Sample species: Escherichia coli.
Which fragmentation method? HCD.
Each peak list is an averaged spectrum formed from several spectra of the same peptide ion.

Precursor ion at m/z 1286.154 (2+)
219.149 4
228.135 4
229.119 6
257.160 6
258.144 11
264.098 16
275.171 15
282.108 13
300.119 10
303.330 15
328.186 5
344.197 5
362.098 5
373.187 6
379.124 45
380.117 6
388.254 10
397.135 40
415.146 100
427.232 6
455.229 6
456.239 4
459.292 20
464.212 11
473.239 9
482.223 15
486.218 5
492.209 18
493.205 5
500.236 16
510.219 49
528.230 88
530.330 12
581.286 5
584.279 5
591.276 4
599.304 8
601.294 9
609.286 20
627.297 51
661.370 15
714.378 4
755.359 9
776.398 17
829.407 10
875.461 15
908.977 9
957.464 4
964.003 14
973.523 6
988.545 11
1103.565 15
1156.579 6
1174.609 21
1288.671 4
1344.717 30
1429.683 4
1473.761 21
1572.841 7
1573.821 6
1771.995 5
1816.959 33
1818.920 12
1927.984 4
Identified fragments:
275.171	y2 +QK
388.254	y3 +I
459.292	y4 +A
530.330	y5 +A
661.370	y6 +M
776.398	y7 +D
875.461	y8 +V
988.545	y9 +I
1103.565	y10 +D
1174.609	y11 +A
1344.717	y13 +GL
1473.761	y14 +E
1572.841	y15 +V
1816.959	y17 +PF
908.977	y17++
300.119	b2 +(ac)-EQ
415.146	b3 +D
528.230	b4 +L
627.297	b5 +V
755.359	b6 +Q
257.160	y2-H2O
258.144	y2-NH3
1927.984	y18-NH3
964.003	y18-H2O++
282.108	b2-H2O
397.135	b3-H2O
510.219	b4-H2O
609.286	b5-H2O
500.236	a4
599.304	a5
228.135	VQ internal
229.119	DL internal
328.186	DLV internal
344.197	PFV internal
373.187	QPF internal
456.239	QDLV internal
473.239	PFVE internal
1573.821	y15 M+1
Candidate: (ac)-EQDLVQPFVEGLADIVDMAAIQK (firm, 99%)
PTMs: acetylation on the N-terminus | Elemental formula: C114H183N27O38S | Order taken from the database: E1-Q2, P7-F8, G11-L12, Q22-K23